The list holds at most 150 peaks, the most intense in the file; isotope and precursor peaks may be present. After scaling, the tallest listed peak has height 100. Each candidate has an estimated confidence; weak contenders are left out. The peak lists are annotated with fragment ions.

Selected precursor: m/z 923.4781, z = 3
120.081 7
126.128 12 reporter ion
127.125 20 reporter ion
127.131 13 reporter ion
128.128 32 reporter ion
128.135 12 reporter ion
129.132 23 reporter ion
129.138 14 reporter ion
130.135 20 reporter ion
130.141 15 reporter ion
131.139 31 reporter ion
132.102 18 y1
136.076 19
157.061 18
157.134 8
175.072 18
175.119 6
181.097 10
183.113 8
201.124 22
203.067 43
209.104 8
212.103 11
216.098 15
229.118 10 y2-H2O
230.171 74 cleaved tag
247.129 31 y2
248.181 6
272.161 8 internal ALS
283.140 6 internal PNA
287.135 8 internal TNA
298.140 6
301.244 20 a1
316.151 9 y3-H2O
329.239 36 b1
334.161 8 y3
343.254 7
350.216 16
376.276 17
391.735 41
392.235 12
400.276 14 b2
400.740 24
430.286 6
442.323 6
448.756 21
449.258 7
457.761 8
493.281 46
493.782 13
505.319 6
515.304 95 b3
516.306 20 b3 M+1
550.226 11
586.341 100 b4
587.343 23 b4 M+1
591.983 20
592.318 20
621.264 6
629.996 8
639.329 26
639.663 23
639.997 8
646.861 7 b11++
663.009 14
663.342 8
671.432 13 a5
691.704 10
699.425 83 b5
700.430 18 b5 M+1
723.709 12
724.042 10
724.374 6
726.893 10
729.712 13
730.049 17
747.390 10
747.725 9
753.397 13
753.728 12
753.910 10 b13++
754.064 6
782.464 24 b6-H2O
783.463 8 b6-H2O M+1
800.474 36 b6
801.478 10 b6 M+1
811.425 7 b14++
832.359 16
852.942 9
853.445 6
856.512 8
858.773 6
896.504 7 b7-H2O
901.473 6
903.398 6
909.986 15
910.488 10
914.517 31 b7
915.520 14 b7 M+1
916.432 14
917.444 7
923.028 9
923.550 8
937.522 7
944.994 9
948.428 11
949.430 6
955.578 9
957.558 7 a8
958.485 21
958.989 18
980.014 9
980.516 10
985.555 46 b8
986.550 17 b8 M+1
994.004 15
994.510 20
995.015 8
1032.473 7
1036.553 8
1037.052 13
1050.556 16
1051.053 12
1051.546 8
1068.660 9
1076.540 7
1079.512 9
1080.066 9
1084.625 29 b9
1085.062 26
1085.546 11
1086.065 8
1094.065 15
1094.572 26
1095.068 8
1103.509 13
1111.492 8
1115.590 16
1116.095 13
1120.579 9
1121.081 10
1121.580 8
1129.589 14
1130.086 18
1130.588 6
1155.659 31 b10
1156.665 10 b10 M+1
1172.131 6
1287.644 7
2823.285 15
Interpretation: [TMT6plex]-VADALTNAVAHVDDM[Oxidation]PNALSALSDL
Probability correct: 0.80
Next best: [TMT6plex]-VADALTNAVAHVDDMP[Oxidation]NALSALSDL (0.10)
The site of the modification is ambiguous.
From protein: Hemoglobin subunit alpha (HBA1, P69905)
Position in protein: 63-87
Organism: Homo sapiens
Measured neutral mass: 2767.412 Da

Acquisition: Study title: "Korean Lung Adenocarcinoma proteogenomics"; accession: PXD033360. Taxon: Homo sapiens. Conditions of this sample: material: lung tissue; clinical group: never-smoker lung adenocarcinoma without EGFR or ALK alteration; extract: tryptic peptides, high-pH reversed-phase fraction, global proteome; fraction: 14. Protease: trypsin. Tandem mass spectra were obtained on Q Exactive by means of HCD fragmentation.